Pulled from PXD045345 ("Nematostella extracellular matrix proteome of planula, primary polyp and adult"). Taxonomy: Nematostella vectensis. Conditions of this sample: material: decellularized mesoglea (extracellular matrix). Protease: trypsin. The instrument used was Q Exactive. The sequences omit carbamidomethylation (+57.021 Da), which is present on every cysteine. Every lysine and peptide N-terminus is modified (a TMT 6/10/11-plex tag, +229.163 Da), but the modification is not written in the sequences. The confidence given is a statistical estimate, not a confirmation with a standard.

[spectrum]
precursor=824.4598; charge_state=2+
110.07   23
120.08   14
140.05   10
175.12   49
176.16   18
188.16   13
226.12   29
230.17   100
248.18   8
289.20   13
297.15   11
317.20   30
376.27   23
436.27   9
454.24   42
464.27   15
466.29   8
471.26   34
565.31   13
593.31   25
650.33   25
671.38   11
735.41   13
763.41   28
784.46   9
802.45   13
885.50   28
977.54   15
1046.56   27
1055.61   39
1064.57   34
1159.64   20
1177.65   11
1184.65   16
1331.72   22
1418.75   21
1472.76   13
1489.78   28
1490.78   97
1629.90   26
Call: SFEGITLSIPQAR
Certainty: firm, 99%
Runners-up: n/a
Chemical formula: C71[13C]4H123N18[15N]O22 | Monoisotopic mass: 1646.9195 Da | Mass error: -8.7 ppm | Bonds covered: 10 of 12 | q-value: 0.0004 | Source protein: 2Fe-2S ferredoxin-type domain-containing protein (NEMVEDRAFT_v1g102219, A7S2M1) | Protein's organism: Nematostella vectensis
Matched peaks: 120.08 (imm. F) | 175.12 (y1) | 226.12 (PQ internal) | 230.17 (whole tag) | 289.20 (a1) | 297.15 (PQA internal) | 317.20 (b1) | 436.27 (a2) | 454.24 (y4-NH3) | 464.27 (b2) | 471.26 (y4) | 565.31 (a3) | 593.31 (b3) | 650.33 (b4) | 671.38 (y6) | 735.41 (a5) | 763.41 (b5) | 784.46 (y7) | 885.50 (y8) | 977.54 (b7) | 1046.56 (b8-H2O) | 1055.61 (y10) | 1064.57 (b8) | 1159.64 (b9-H2O) | 1177.65 (b9) | 1184.65 (y11) | 1331.72 (y12)